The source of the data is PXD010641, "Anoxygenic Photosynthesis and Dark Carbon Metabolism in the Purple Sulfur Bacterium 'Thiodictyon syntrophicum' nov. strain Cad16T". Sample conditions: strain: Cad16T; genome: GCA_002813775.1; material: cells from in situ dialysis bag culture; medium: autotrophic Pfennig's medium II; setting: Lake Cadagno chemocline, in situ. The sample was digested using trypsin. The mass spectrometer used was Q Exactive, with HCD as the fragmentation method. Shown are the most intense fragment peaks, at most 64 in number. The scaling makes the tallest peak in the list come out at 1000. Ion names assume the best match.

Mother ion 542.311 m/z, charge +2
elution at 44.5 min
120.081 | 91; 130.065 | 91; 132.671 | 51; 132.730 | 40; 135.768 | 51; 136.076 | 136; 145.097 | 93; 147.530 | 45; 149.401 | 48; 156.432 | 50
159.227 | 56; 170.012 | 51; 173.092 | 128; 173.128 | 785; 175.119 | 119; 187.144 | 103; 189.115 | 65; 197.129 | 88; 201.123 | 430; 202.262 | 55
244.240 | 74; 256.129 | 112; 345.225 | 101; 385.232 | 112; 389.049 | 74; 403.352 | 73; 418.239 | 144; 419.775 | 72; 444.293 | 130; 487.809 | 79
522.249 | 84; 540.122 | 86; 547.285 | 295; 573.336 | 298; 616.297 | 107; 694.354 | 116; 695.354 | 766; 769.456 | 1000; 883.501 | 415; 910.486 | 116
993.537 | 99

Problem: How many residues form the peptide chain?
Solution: Number of residues: 10.

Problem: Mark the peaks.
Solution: 175.119 y_1 +R | 345.225 y_3 +VA | 444.293 y_4 +V | 573.336 y_5 +E | 769.456 y_7 +PV | 385.232 y_7^2 | 883.501 y_8 +N | 201.123 b_2 +TV | 173.128 a_2 | 197.129 internal PV

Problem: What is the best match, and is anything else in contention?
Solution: TVNPVEVVAR
Match confidence: 99%